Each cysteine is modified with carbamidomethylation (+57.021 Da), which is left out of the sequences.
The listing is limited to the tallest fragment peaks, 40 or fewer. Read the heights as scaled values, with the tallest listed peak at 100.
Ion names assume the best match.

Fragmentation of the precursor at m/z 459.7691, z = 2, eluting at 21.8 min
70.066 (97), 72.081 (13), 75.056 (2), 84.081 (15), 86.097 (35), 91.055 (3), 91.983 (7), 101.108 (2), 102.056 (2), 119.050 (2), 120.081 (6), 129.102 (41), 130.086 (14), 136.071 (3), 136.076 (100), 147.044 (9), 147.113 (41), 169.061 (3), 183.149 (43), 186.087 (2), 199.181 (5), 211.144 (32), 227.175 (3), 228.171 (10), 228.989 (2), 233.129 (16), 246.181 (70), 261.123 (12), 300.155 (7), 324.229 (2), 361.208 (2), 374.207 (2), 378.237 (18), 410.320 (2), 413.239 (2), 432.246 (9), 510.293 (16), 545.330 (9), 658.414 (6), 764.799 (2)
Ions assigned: {"y1": 147.113, "y2": 246.181, "y3": 361.208, "y4": 432.246, "y5": 545.330, "y6": 658.414, "y7^2": 378.237, "b2": 261.123, "b3": 374.207, "y1-18": 129.102, "y1-17": 130.086, "y2-18": 228.171, "a2": 233.129, "int PL-28": 183.149, "int LI-28": 199.181, "int PL": 211.144, "int LI": 227.175, "int IAD": 300.155, "int PLI": 324.229, "int LIAD": 413.239, "int PLIAD": 510.293, "P immonium": 70.066, "V immonium": 72.081, "K-17 immonium": 84.081, "L/I immonium": 86.097, "K immonium": 101.108, "Y immonium": 136.076}
Possible identities: {"YPLIADVK": "very high, 99%"}
PTMs: none
Chemical formula: C44H71N9O12
Calculated monoisotopic mass: 917.5222 Da
Precursor mass error: +1.6 ppm
Explained intensity: 94%
Bond coverage: 7 of 7
Protein match: Thioredoxin peroxidase (DYL72_11195, A0A191W1Y9)
Species: Vibrio anguillarum
Precursor neutral mass: 917.524 Da
Residues the ladder does not order: none

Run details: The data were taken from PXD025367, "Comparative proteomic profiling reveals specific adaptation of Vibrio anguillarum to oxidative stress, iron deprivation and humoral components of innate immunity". Sample: Vibrio anguillarum. Digestion of the proteins employed trypsin. Instrument = Q Exactive; fragmentation = HCD.